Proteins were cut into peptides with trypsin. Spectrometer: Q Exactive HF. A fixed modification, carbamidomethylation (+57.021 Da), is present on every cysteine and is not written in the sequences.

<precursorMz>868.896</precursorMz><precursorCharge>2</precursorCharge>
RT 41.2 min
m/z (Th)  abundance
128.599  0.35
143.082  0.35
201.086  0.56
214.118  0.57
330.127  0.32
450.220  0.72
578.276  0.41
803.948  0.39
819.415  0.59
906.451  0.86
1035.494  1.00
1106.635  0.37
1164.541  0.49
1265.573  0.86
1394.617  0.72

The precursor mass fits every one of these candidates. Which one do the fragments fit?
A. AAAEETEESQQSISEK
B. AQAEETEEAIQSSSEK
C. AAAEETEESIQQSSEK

Candidate C, AAAEETEESIQQSSEK. Counting the matched b and y ions gives 8 for A, 1 for B and 10 for C.

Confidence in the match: 0.99
Interpreted peaks: 143.082 is b2+, 201.086 is int. AE, 214.118 is b3+, 330.127 is int. AEE, 450.220 is y4+, 578.276 is y5+, 819.415 is y7+, 906.451 is y8+, 1035.494 is y9+, 1164.541 is y10+, 1265.573 is y11+, 1394.617 is y12+